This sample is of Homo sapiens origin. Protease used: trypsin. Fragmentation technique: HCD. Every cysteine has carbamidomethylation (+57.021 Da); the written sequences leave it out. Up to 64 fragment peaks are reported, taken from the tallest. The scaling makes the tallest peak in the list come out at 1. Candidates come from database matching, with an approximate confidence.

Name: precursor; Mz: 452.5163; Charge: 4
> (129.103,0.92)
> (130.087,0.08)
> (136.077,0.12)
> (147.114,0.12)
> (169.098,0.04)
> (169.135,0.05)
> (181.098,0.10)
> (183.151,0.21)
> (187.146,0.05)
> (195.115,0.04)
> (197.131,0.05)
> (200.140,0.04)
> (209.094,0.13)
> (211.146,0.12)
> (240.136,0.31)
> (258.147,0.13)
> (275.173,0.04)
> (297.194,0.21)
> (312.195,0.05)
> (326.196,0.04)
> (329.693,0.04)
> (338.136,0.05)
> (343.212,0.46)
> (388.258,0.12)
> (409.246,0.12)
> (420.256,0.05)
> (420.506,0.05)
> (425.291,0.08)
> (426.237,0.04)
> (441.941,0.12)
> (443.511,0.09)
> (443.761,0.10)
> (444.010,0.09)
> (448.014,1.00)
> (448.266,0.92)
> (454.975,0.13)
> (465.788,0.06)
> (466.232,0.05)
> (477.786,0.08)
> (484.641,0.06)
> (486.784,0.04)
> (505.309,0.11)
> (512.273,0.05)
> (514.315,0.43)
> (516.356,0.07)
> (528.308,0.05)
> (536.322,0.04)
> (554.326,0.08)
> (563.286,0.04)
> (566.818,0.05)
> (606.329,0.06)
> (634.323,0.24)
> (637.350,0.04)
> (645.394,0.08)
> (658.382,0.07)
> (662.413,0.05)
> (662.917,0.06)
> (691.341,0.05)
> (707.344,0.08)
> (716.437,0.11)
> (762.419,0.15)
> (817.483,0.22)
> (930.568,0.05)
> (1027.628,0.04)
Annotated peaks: 129.103 = y1-H2O | 130.087 = y1-NH3 | 147.114 = y1 | 169.098 = internal PA | 183.151 = internal PL-CO | 200.140 = internal AK | 209.094 = b2-H2O | 211.146 = internal PL | 258.147 = y2-NH3 | 275.173 = y2 | 297.194 = internal KPA | 312.195 = internal PLT | 338.136 = b3-H2O | 343.212 = y9+++ | 388.258 = y3 | 409.246 = y7++ | 420.256 = y15++++ | 420.506 = y15++++ 13C | 425.291 = internal KPAK | 426.237 = internal EKPA | 441.941 = y12+++ | 448.014 = parent-H2O++++ | 448.266 = parent-H2O++++ 13C | 465.788 = y8++ | 466.232 = b4-H2O | 484.641 = y13+++ | 486.784 = b9-H2O++ | 505.309 = y9-H2O++ | 512.273 = internal PLTAE | 514.315 = y9++ | 516.356 = y4 | 563.286 = b5-H2O | 634.323 = b6-H2O | 637.350 = b12-H2O++ | 645.394 = y5 | 662.413 = y12++ | 662.917 = y12++ 13C | 716.437 = y6 | 762.419 = b7-H2O | 817.483 = y7 | 930.568 = y8 | 1027.628 = y9
Proposed sequence: EPEKPAKPLTAEKLQK (confidence 99%)
Mods: none | Chemical formula: C81H139N21O25 | Monoisotopic mass: 1806.0251 Da | Matched intensity: 80% | Cleavages seen: 12 of 15 | From protein: Stromal membrane-associated protein 1 (SMAP1, Q8IYB5) | Protein positions: 180-195